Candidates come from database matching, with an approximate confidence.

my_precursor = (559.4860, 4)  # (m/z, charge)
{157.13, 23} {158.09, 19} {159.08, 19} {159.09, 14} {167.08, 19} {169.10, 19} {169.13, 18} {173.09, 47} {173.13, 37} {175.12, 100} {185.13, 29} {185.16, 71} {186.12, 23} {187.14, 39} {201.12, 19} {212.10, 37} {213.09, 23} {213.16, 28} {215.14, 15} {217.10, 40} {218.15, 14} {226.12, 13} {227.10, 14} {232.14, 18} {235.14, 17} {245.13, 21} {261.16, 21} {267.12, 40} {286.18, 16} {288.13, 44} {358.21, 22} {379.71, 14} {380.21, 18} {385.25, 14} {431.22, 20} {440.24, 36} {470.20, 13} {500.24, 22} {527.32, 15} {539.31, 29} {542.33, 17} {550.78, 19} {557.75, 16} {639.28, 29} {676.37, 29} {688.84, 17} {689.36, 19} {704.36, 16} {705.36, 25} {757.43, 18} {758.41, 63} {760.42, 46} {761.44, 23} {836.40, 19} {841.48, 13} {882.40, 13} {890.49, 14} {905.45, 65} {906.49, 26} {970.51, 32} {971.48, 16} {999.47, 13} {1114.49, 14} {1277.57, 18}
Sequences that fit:
* MYVC(cam)GM(ox)TVYDYC(cam)HVGHAR (60%)
* M(ox)YVC(cam)GMTVYDYC(cam)HVGHAR (30%)
Same sequence; the site is what is uncertain.
From protein: Cysteine--tRNA ligase (cysS, Q1LPF5)
Residues: 56-73
Organism: Cupriavidus metallidurans
Peak identities for the first candidate: y1-NH3 at 158.09; y1 at 175.12; a2 at 267.12; y4 at 440.24; y8++ at 500.24; y5 at 539.31; y9++ at 557.75; y10++ at 639.28; y6 at 676.37; y7 at 836.40; y8 at 999.47; y9 at 1114.49; y10 at 1277.57

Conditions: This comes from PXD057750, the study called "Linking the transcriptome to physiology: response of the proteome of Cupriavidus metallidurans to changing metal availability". The material is from Cupriavidus metallidurans CH34. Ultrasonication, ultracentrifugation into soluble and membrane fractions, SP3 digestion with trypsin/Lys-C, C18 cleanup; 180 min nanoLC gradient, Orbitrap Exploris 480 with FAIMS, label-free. Sample conditions: medium: Tris-buffered mineral salt medium with sodium gluconate. Protein cleavage by trypsin. Fragment spectra were generated by HCD and measured on Orbitrap Exploris 480.